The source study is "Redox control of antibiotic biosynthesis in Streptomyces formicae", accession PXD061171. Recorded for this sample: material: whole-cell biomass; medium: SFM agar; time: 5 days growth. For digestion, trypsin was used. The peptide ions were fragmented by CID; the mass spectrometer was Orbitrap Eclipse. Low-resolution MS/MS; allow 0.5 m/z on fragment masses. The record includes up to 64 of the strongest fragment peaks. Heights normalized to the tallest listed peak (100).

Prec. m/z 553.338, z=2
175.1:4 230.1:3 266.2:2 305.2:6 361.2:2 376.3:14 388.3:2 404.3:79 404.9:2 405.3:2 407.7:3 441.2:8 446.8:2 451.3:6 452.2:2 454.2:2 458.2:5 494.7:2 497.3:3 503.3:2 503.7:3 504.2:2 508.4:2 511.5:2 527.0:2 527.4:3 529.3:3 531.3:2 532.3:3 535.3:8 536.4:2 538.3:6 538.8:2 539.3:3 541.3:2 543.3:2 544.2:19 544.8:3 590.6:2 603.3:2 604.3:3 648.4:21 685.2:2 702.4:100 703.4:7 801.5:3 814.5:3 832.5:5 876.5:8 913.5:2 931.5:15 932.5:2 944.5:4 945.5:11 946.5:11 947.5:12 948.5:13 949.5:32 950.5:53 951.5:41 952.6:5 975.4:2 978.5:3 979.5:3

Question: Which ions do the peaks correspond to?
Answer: 175.1 y1 +R, 361.2 y3 +SV, 458.2 y4 +P, 702.4 y6 +PF, 404.3 b1 +(+304.21)-V, 648.4 b3 +PF, 832.5 b5 +PS, 931.5 b6 +V, 441.2 y4-17, 814.5 b5-18, 913.5 b6-18, 376.3 a1, 544.2 precursor-18(2+), 703.4 y6 iso1, 932.5 b6 iso1

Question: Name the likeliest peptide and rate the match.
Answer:
  (+304.21)-VPFPSVR [very high]